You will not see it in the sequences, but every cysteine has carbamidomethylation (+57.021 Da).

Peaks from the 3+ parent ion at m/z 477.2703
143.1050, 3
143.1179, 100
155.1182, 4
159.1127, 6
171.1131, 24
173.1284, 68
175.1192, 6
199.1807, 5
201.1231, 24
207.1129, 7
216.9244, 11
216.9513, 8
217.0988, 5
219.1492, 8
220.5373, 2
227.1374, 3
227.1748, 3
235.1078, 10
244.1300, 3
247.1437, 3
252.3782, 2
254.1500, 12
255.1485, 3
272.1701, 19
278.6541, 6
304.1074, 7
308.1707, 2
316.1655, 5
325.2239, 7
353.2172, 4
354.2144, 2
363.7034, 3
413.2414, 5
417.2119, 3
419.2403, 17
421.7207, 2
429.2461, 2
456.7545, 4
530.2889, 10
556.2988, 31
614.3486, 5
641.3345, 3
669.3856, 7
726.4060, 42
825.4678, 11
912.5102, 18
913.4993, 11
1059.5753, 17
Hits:
1. GITVFSVGIHFPR	confident, 99%
PTMs: none
Theoretical neutral mass: 1428.7878 Da
Matched intensity: 83%
Bond coverage: 10 of 12
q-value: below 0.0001
From protein: von Willebrand factor A domain-containing protein 2 (VWA2, A0AAA9SUQ2)
Protein positions: 177-189
Taxon: Bos taurus
Residues whose order the peaks leave open: G1-I2, T3-V4
Marked peaks:
a2: 143.1179
b2: 171.1131
internal TV-CO: 173.1284
y1: 175.1192
internal TV: 201.1231
internal FS-CO: 207.1129
internal FS-H2O: 217.0988
internal VF-CO: 219.1492
internal FS: 235.1078
internal SVG: 244.1300
internal VF: 247.1437
b3-H2O: 254.1500
y2-NH3: 255.1485
y2: 272.1701
y4++: 278.6541
internal GIH: 308.1707
b4-H2O: 353.2172
y6++: 363.7034
y7++: 413.2414
y3: 419.2403
y8++: 456.7545
y9++: 530.2889
y4: 556.2988
y5: 669.3856
y6: 726.4060
y7: 825.4678
y8: 912.5102
y9: 1059.5753

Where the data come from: The sample comes from Bos taurus. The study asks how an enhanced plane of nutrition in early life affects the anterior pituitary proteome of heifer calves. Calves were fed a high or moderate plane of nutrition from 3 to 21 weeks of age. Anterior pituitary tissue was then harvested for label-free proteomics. Proteins were digested with trypsin. Precursors were fragmented using HCD; instrument: Q Exactive HF.